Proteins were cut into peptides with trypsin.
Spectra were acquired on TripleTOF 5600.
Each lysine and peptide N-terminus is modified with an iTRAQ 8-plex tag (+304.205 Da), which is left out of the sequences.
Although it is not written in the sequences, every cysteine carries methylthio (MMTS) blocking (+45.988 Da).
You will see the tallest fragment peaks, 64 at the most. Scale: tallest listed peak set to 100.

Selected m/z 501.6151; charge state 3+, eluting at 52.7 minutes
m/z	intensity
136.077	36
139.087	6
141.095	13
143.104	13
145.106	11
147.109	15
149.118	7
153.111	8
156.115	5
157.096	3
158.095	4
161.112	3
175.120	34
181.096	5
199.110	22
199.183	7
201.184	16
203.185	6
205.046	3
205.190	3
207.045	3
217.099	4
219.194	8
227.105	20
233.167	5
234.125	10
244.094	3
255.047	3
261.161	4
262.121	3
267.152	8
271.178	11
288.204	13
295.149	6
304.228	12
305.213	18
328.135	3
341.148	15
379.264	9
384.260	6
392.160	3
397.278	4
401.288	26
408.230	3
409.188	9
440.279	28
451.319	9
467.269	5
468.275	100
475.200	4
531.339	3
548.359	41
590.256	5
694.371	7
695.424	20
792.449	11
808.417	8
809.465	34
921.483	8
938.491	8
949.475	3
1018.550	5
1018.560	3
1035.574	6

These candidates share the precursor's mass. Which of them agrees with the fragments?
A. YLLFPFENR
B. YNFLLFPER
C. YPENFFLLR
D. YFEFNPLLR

Pick C, YPENFFLLR.

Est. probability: 99%
Peak identities:
Imm-Y 136.077
y1-NH3 158.095
y1 175.120
int. PE-CO 199.110
int. PE 227.105
int. FL-CO 233.167
int. NF-CO 234.125
int. EN 244.094
int. FL 261.161
int. NF 262.121
y2-NH3 271.178
y2 288.204
whole tag 305.213
int. PEN 341.148
y3-NH3 384.260
y3 401.288
int. FFL 408.230
int. NFF 409.188
a1 440.279
b1 468.275
y4-NH3 531.339
y4 548.359
b3 694.371
y5 695.424
y6-NH3 792.449
b4 808.417
y6 809.465
y7-NH3 921.483
y7 938.491
y8-NH3 1018.550
y8 1035.574